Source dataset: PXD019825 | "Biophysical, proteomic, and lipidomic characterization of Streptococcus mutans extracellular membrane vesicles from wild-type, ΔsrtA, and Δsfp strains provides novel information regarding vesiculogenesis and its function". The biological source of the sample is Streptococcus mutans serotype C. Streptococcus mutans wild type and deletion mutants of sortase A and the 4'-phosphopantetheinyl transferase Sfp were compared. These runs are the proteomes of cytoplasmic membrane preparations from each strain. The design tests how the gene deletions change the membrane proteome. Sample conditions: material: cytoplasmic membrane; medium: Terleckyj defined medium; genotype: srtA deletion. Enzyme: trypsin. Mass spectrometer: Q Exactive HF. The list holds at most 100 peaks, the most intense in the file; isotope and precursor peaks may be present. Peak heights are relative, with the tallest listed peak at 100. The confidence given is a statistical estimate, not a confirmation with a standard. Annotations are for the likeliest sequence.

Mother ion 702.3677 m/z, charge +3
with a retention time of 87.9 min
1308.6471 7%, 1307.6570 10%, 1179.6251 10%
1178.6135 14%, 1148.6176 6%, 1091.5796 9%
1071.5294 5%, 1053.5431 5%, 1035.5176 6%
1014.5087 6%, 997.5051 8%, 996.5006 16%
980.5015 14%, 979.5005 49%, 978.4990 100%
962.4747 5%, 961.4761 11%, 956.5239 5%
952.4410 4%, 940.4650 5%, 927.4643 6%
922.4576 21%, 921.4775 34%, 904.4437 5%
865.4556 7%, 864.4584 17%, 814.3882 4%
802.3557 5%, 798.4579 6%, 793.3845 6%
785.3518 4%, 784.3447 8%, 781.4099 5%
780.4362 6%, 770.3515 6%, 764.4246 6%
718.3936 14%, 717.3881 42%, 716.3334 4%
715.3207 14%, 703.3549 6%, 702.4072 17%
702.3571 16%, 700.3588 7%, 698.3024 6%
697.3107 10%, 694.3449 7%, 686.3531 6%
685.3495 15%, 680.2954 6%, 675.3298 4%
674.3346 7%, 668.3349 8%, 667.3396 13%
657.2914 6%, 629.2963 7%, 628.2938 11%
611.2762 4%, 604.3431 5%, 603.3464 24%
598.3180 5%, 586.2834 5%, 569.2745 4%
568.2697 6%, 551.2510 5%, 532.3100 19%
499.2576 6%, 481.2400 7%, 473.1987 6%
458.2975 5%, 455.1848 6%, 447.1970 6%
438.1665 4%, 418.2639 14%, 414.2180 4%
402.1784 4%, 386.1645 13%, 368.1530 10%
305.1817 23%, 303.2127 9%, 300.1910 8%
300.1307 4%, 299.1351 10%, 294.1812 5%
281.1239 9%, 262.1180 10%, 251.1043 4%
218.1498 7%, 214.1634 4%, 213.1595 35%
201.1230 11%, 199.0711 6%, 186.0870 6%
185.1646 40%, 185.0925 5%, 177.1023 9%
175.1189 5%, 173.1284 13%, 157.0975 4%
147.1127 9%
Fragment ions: 147.1127 = y1; 218.1498 = y2; 305.1817 = y3; 418.2639 = y4; 532.3100 = y5; 603.3464 = y6; 717.3881 = y7; 864.4584 = y8; 921.4775 = y9; 978.4990 = y10; 1091.5796 = y11; 1178.6135 = y12; 1307.6570 = y13; 213.1595 = b2; 300.1910 = b3; 598.3180 = b6; 685.3495 = b7; 1014.5087 = b10; 201.1230 = y2-NH3; 700.3588 = y7-NH3; 904.4437 = y9-NH3; 961.4761 = y10-NH3; 481.2400 = y10-NH3^2; 667.3396 = b7-H2O; 781.4099 = b8-NH3; 996.5006 = b10-H2O; 185.1646 = a2; 157.0975 = int SP-CO; 185.0925 = int SP; 186.0870 = int NA; 262.1180 = int FN; 281.1239 = int PSN-H2O; 299.1351 = int PSN; 300.1307 = int NAN; 386.1645 = int SPSN; 447.1970 = int FNAN; 628.2938 = int PSNSIE; 214.1634 = b2 isotope; 629.2963 = int PSNSIE isotope; 686.3531 = b7 isotope; 718.3936 = y7 isotope; 865.4556 = y8 isotope; 962.4747 = y10-NH3 isotope; 979.5005 = y10 isotope; 980.5015 = y10 2nd isotope; 997.5051 = b10-H2O isotope; 1179.6251 = y12 isotope
Likeliest peptide: VLSPSNSIESLGGFNANLSAK
Match confidence: firm, 99%
Chemical formula: C91H149N25O32
Calculated mass: 2104.0800 Da
Precursor mass error: +0.6 ppm
Matched intensity: 66%
Bonds covered: 17 of 20
Protein match: LD-carboxypeptidase (IGS65_006985, A0AAX1K178)
Protein positions: 12-32
Residues the ladder does not order: V1-L2, P4-N6